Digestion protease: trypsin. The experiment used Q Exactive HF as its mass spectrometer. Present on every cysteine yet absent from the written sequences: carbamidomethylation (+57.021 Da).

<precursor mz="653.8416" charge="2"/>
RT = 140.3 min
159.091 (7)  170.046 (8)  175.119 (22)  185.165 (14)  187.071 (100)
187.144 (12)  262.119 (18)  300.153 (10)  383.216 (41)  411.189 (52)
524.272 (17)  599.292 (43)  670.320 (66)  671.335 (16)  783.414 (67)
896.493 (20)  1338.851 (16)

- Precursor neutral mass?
  Take the m/z, subtract 1.00728, multiply what remains by 2, and you get 1305.669 Da.

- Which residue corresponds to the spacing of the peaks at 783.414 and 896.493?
  They sit 113.079 apart, and that matches leucine or isoleucine (L/I) (residue mass 113.084).

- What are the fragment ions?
  175.12 = y1, 187.07 = int. GE, 300.15 = int. LGE, 383.22 = y3, 411.19 = b4, 524.27 = b5, 599.29 = y5, 783.41 = y7, 896.49 = y8

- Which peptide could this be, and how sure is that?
  * [Gln->pyro-Glu]-QLGEILATDHAR | confident

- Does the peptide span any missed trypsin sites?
  Count: 0.

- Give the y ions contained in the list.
  y1, y3, y5, y7 and y8.

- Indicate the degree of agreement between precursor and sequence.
  The error is +0.7 ppm relative to the theoretical m/z of 653.8411.

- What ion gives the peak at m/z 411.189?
  The m/z 411.189 peak is b4, meaning the first 4 residues (QLGE), charge 1+.